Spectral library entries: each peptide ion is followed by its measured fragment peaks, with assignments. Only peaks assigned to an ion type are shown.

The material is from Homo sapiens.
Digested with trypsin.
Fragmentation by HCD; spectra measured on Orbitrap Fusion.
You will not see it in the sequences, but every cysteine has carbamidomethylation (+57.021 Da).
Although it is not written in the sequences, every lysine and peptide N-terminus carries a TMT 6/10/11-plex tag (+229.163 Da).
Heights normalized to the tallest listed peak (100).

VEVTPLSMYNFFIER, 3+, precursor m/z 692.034
[104.053:10] imm. M
[120.081:18] imm. F
[136.076:27] imm. Y
[175.119:21] y1
[230.170:28] cleaved tag
[280.165:12] internal VTP-H2O
[298.175:11] internal VTP
[417.245:11] y3
[458.281:23] b2
[557.349:30] b3
[564.315:16] y4
[640.387:35] b4-H2O
[658.398:100] b4
[711.384:20] y5
[825.425:41] y6
[868.541:12] b6
[937.558:27] b7-H2O
[955.570:23] b7
[988.489:48] y7
[1119.528:18] y8
[1206.560:40] y9
Confidence in the match: secure

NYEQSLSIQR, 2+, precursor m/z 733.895
[175.119:54] y1
[230.170:100] cleaved tag
[286.150:21] y2-NH3
[316.218:14] a1
[344.212:31] b1
[507.276:21] b2
[636.320:31] b3
[703.409:15] y6
[724.887:42] prec-H2O^2+
[725.383:70] prec-NH3^2+
[764.374:28] b4
[831.471:23] y7
[833.396:13] b5-H2O
[851.406:54] b5
[936.495:11] a6
[960.510:31] y8
[964.498:25] b6
[1033.511:29] b7-H2O
[1051.526:46] b7
[1123.578:37] y9
[1146.602:16] b8-H2O
[1164.610:12] b8
[1292.659:25] b9
[1293.653:28] b9 M+1
Confidence in the match: secure

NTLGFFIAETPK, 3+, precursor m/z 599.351
[120.081:63] imm. F
[173.092:4] internal AE-CO
[185.128:4] internal IA
[201.087:8] internal AE
[230.170:23] cleaved tag
[237.168:17] y2^2+
[376.275:76] y1
[473.328:100] y2
[530.351:4] a3
[556.366:4] y3-H2O
[558.345:6] b3
[574.377:17] y3
[615.366:27] b4
[685.407:9] y4-H2O
[703.418:16] y4
[734.439:8] a5
[756.440:5] y5-H2O
[762.435:75] b5
[774.452:25] y5
[881.506:10] a6
[909.503:81] b6
[1022.589:16] b7
[1093.624:5] b8
Confidence in the match: secure